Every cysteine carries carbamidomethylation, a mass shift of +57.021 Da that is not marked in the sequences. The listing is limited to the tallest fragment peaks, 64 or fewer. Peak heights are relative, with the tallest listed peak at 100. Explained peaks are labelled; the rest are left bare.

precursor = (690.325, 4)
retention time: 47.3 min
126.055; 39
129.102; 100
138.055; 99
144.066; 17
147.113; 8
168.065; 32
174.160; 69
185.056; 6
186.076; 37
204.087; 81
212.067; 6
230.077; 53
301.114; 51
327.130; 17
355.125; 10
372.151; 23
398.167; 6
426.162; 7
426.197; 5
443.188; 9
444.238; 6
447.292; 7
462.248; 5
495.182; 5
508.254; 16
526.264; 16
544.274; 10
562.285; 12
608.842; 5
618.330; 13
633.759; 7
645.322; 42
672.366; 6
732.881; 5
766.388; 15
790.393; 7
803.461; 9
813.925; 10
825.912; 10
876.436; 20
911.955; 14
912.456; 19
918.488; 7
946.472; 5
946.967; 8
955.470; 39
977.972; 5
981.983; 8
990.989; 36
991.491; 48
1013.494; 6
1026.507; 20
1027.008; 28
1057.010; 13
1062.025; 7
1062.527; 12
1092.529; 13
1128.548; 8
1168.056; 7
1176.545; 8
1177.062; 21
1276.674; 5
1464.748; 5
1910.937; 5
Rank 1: unknown
Precursor neutral mass: 2757.271 Da

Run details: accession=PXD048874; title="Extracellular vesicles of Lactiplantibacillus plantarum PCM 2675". Enzyme used for proteolysis: trypsin. Tandem mass spectra were obtained on Q Exactive HF.